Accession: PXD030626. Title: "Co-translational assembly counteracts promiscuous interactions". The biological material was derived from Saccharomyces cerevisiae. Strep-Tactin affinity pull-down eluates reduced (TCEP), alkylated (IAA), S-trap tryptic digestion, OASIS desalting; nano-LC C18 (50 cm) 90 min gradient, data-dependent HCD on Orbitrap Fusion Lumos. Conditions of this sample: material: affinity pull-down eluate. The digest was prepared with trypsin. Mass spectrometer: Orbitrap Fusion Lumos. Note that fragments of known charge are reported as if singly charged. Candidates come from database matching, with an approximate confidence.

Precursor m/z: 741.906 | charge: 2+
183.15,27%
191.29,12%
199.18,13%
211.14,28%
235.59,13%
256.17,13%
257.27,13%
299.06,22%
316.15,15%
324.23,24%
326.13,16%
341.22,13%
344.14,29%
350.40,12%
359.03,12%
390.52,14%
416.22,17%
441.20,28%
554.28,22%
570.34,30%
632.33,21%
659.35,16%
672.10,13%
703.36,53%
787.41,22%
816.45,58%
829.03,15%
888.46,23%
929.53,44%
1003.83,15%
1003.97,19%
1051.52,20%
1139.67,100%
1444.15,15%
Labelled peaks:
m/z 632.33: y6
m/z 703.36: y7 +A
m/z 816.45: y8 +L
m/z 929.53: y9 +L
m/z 1139.67: y11 +PL
m/z 570.34: y11++
m/z 344.14: b3 +[+27.9949]-DSL
m/z 441.20: b4 +P
m/z 554.28: b5 +L
m/z 326.13: b3-H2O
m/z 316.15: a3
m/z 183.15: internal LP-CO
m/z 211.14: internal LP
m/z 256.17: internal LAA
m/z 324.23: internal LPL
Best candidate: [+27.9949]-DSLPLLLAAVEEGK 0.35